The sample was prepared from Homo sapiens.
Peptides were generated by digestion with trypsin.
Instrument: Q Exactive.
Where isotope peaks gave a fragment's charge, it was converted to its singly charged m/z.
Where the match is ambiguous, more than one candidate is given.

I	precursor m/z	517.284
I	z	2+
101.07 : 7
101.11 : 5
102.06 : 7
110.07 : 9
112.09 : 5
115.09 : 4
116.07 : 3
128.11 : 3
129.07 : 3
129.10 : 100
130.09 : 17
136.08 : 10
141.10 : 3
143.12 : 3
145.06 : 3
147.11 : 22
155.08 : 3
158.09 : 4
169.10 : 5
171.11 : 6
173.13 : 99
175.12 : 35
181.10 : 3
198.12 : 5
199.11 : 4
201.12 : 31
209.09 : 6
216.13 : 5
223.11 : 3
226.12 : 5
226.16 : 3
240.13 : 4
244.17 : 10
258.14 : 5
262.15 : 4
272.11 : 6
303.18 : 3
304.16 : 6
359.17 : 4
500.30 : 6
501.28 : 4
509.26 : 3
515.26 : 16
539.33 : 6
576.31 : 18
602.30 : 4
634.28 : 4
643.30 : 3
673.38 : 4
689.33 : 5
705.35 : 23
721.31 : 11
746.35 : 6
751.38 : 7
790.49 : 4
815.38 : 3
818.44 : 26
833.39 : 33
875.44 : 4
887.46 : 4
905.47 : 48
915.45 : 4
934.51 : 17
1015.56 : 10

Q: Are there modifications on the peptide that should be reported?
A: No modification to report.

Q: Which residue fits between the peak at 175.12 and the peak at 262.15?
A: Difference 87.03, in line with serine (S) (residue mass 87.03).

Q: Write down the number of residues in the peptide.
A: 9 residues.

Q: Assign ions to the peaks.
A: 175.12 [y1 +R]; 262.15 [y2 +S]; 576.31 [y5 +SIN]; 705.35 [y6 +E]; 818.44 [y7 +L]; 905.47 [y8 +S]; 216.13 [b2 +KS]; 158.09 [y1-17]; 359.17 [y3-17]; 887.46 [y8-18]; 198.12 [b2-18]; 199.11 [b2-17]; 101.11 [a1]; 102.06 [immonium E]; 112.09 [immonium R-17]

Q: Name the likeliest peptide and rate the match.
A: KSLESINSR, 99%

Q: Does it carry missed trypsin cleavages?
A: Missed after K1; count 1.

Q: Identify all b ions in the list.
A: b2.

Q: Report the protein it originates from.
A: Large ribosomal subunit protein eL30 (RPL30, P62888), residues 9 to 17.

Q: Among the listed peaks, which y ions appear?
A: y1, y2, y5, y6, y7 and y8.